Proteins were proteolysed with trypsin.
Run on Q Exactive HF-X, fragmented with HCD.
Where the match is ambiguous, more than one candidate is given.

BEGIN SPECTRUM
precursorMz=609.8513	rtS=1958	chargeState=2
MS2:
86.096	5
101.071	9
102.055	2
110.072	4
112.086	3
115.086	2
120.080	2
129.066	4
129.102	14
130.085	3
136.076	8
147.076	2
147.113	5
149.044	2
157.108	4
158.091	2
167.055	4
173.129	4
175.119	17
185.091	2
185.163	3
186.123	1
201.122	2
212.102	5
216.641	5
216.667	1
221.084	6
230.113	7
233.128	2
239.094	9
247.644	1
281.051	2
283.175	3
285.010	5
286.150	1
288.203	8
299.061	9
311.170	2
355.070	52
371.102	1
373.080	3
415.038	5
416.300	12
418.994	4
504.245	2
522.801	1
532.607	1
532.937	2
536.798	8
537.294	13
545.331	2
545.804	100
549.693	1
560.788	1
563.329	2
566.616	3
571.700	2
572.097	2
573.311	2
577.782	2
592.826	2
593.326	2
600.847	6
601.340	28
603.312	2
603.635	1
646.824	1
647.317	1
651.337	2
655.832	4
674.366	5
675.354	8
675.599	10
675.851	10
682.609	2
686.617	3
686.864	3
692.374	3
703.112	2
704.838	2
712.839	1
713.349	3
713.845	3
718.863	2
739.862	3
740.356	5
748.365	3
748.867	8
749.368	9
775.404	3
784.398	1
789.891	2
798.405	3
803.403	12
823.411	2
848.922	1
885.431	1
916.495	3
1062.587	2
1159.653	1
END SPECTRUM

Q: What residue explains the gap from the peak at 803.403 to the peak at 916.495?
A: gap=113.092; residue=leucine or isoleucine (L/I); residue mass=113.084

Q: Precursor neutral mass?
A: Taking the proton mass 1.00728 off the m/z and then multiplying by 2 gives 1217.688 Da.

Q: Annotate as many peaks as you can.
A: {"imm. L/I": 86.10, "imm. Q": 101.07, "imm. E": 102.06, "imm. R-NH3": 112.09, "imm. F": 120.08, "y1-H2O+": 129.10, "y1-NH3+": 130.09, "y1+": 147.11, "y3+": 416.30, "y8-H2O++": 522.80, "b8++": 536.80, "y4+": 545.33, "p-H2O++": 600.85, "p-NH3++": 601.34, "b5+": 674.37, "a6+": 775.40, "b6+": 803.40, "b7+": 916.50, "y8+": 1062.59}

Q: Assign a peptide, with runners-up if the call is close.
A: RFQLEELRK - 0.98